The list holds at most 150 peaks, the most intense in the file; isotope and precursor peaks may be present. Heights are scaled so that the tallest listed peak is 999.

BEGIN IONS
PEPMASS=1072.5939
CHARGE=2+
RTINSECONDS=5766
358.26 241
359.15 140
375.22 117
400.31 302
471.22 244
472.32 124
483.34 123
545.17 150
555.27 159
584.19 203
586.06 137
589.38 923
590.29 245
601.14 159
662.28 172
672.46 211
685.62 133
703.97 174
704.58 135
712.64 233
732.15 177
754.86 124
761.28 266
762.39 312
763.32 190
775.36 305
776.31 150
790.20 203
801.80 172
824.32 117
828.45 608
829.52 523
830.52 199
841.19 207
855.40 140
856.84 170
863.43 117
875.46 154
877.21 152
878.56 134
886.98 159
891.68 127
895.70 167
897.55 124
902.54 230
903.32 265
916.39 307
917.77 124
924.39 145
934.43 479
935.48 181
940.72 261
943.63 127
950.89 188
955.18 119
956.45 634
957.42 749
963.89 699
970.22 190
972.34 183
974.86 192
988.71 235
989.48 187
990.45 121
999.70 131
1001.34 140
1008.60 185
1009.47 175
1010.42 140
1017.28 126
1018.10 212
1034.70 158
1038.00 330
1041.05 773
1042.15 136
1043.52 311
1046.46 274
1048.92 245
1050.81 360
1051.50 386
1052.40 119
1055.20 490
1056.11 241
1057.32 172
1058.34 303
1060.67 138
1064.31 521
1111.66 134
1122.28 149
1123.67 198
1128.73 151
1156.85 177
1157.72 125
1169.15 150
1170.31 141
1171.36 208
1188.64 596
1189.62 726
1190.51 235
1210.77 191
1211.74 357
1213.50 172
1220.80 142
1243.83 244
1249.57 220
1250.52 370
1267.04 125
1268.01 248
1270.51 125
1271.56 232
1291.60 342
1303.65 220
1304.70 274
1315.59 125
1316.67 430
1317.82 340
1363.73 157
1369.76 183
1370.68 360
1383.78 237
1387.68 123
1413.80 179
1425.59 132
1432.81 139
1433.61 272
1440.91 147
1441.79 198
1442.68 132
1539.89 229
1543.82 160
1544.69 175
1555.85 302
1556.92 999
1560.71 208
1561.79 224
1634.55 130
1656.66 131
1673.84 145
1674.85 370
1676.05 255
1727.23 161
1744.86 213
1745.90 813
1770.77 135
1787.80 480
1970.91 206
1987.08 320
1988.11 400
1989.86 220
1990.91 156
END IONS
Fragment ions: 358.26 is b1, 375.22 is y3, 471.22 is b2, 584.19 is b3, 589.38 is y5, 590.29 is y5+i, 704.58 is y6, 712.64 is b4, 775.36 is y7, 776.31 is y7+i, 824.32 is b5-NH3, 956.45 is b6, 988.71 is y9, 1043.52 is b7, 1188.64 is y11, 1270.51 is b9, 1303.65 is y12, 1369.76 is b10, 1432.81 is y13, 1440.91 is b11, 1555.85 is b12, 1560.71 is y14, 1561.79 is y14+i, 1673.84 is y15
Candidate: [TMT6plex]-QLLQEDSLNVADLTSLR
Chance of being right: 99%
Molecular formula: C89[13C]4H159N24[15N]O32
Calculated mass: 2143.1688 Da
Precursor mass error: +2.1 ppm
Bond coverage: 13 of 16
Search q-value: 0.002
Cleavage: one end was not made by the enzyme
Residues the ladder does not order: L13-T14, S15-R17

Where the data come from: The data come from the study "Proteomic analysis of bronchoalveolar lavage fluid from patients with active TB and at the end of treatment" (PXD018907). Sampled organism(s): Homo sapiens. Experimental condition: material: bronchoalveolar lavage fluid supernatant; mixed groups: active TB pretreatment and end of treatment in one TMT set; extract: albumin and IgG depleted, C18 StageTip fractionated peptides; fraction: fraction 5. Proteolysis was carried out with trypsin. Run on Orbitrap Fusion Lumos, fragmented with CID. Low-resolution MS/MS; allow 0.5 m/z on fragment masses.